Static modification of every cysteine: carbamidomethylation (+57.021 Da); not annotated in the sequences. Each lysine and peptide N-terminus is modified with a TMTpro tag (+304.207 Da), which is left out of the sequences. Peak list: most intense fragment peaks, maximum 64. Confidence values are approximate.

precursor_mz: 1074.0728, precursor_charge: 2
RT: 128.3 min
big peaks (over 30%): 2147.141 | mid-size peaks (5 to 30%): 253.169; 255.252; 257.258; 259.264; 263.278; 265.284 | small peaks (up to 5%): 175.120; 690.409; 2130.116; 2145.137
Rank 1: AGSGIPAGINIPNYDDLR [60%]
Neutral mass: 2146.131 Da
Fragment assignments: 175.120: y1 | 690.409: b5 | 2147.141: precursor

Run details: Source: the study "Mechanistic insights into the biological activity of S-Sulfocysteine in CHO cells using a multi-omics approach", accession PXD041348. The origin of the sample is Cricetulus griseus. The sample: run type: fraction series; strain: CHO-K1 GS; material: cells; extract: tryptic peptides, high pH reversed-phase fraction; fraction: fraction 3. Proteins were proteolysed with trypsin. Data acquired on timsTOF Pro.